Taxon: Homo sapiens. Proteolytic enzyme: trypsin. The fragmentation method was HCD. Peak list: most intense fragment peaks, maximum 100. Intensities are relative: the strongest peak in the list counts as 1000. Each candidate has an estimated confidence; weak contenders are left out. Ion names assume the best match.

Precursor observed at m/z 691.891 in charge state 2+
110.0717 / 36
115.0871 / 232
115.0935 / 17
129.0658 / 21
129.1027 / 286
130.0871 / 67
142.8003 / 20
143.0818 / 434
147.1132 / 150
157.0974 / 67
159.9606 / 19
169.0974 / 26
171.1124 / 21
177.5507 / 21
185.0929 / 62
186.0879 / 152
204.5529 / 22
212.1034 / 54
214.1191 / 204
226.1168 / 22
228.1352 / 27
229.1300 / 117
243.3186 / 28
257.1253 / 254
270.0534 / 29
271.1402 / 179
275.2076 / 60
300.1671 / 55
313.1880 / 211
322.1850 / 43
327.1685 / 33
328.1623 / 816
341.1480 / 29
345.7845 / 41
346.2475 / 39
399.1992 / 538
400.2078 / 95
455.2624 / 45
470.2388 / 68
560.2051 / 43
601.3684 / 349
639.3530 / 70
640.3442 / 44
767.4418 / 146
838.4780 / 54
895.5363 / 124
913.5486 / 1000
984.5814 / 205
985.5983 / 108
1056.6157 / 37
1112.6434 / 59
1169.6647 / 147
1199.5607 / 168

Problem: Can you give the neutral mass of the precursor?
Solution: That works out to 1381.767 Da: (m/z − 1.00728) × 2.

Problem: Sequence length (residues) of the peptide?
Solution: It has 15 residues.

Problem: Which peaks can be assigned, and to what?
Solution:
| m/z | ion |
|---|---|
| 115.0871 | a1 |
| 129.0658 | internal AG |
| 129.1027 | y1-18 |
| 130.0871 | y1-17 |
| 143.0818 | b1 |
| 147.1132 | y1 |
| 157.0974 | internal PS-28 |
| 169.0974 | internal AP |
| 185.0929 | internal PS |
| 186.0879 | internal AGG |
| 214.1191 | b2 |
| 257.1253 | internal AGGA |
| 271.1402 | b3 |
| 275.2076 | y2 |
| 300.1671 | a4 |
| 313.1880 | internal PSK |
| 327.1685 | internal AAPS |
| 328.1623 | b4 |
| 346.2475 | y3 |
| 399.1992 | b5 |
| 455.2624 | internal PASAK |
| 470.2388 | b6 |
| 601.3684 | y6 |
| 895.5363 | y9-18 |
| 913.5486 | y9 |
| 984.5814 | y10 |
| 1112.6434 | y12 |
| 1169.6647 | y13 |

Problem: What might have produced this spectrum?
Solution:
1) (+43.01)-VAGGAAPSKPASAKK (secure, 99%)

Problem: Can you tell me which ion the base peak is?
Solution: The ion at m/z 913.5486 is y9, corresponding to the last 9 residues (PSKPASAKK), charge 1+.

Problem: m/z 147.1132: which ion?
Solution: Identity of m/z 147.1132: y1 - the last residue (K), charge 1+.